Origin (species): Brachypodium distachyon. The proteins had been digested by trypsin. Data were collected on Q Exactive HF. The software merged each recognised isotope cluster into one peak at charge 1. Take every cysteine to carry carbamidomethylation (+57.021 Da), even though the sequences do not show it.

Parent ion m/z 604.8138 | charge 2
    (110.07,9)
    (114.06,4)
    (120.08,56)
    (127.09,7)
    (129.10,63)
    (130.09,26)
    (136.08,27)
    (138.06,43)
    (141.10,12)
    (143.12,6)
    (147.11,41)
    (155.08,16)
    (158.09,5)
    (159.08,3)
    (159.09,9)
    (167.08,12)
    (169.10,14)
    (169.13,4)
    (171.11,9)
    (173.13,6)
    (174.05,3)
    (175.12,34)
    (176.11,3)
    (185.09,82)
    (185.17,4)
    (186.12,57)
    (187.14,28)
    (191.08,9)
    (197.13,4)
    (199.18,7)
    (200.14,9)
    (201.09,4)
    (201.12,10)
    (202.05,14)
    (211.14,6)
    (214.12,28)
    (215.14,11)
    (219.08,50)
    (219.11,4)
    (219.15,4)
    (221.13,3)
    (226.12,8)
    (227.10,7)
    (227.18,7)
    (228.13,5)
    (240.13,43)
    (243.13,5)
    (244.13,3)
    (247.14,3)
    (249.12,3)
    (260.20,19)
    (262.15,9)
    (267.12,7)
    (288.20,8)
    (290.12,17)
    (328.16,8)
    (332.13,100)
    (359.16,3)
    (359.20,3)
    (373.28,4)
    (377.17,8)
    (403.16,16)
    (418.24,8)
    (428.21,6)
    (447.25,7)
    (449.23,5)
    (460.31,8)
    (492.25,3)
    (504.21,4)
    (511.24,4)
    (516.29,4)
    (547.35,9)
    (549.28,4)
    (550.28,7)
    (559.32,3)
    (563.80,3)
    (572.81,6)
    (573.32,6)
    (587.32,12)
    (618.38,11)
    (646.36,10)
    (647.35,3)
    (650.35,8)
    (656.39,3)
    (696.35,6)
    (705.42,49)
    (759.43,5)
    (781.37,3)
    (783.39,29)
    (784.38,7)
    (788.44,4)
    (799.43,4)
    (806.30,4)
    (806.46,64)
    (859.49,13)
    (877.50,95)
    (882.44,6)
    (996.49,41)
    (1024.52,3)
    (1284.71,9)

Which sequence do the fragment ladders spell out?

Precursor m/z 604.8138, charge 2+, neutral mass 1207.613 Da.

y ladder from the C-terminus, baseline water + proton = 19.018:
y1 147.11: +128.09 = K
y2 260.20: +113.09 = L/I
y3 373.28: +113.08 = L/I
y4 460.31: +87.03 = S
y5 547.35: +87.04 = S
y6 618.38: +71.03 = A
y7 705.42: +87.04 = S
y8 806.46: +101.04 = T
y9 877.50: +71.04 = A
y10 1024.52: +147.02 = M(+15.99)
Delta mass, final y ion to intact peptide (MH+): 184.10 = tentatively P + S, order unknown

b series (read from the N-terminus; start 1.007, a proton):
b1 114.06: +113.05 = A with the terminal +42.01
b2 185.09: +71.03 = A
b3 332.13: +147.04 = M(+15.99)
b4 403.16: +71.03 = A
b5 504.21: +101.05 = T

Calculated mass 1207.612 Da; matched peptide [Acetyl]-AAM[Oxidation]ATSASSLLK. These steps cannot tell L from I.

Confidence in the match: 0.99
Interpreted peaks: 114.06 b1 | 129.10 y1-H2O | 130.09 y1-NH3 | 147.11 y1 | 167.08 b2-H2O | 185.09 b2 | 260.20 y2 | 290.12 int. AM[Oxidation]A | 332.13 b3 | 373.28 y3 | 403.16 b4 | 460.31 y4 | 504.21 b5 | 547.35 y5 | 618.38 y6 | 705.42 y7 | 788.44 y8-H2O | 806.46 y8 | 859.49 y9-H2O | 877.50 y9 | 1024.52 y10